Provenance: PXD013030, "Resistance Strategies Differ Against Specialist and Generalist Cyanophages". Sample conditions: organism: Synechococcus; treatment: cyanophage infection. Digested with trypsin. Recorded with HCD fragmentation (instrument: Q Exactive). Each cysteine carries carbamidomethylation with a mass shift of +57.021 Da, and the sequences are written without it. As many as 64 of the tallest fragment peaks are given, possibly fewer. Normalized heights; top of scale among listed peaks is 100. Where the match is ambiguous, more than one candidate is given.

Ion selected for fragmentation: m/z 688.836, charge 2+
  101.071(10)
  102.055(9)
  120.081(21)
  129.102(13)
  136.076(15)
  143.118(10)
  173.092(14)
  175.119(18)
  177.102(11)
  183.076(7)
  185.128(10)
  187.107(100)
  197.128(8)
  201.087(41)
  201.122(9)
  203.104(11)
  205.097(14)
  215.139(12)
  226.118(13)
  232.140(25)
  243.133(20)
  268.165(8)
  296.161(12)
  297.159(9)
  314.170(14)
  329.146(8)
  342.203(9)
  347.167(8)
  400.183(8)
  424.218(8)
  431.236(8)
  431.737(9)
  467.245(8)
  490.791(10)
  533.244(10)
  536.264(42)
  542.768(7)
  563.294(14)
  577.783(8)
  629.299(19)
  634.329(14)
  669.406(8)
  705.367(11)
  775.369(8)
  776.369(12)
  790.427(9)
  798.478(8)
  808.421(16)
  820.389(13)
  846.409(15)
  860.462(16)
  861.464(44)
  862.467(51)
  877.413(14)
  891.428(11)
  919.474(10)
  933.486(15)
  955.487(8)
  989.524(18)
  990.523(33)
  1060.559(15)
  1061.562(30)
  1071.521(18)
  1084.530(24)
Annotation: 175.119 -> y1, 232.140 -> y2, 347.167 -> y3, 533.244 -> y4, 775.369 -> y6, 846.409 -> y7, 1071.521 -> y9, 536.264 -> y9++, 205.097 -> b2, 629.299 -> y5-NH3, 577.783 -> y10-H2O++, 177.102 -> a2, 296.161 -> int AEI-H2O, 314.170 -> int AEI, 329.146 -> int QAE, 101.071 -> Q immonium, 102.055 -> E immonium, 120.081 -> F immonium
Likeliest peptide: GFTPQAEIWN(deam)GR (prob. 99%)
Elemental formula: C62H89N17O19; Theoretical neutral mass: 1375.6521 Da; Matched intensity: 26%; Measured neutral mass: 1375.657 Da; Residues the ladder does not order: G1-F2, P4-Q5, E7-I8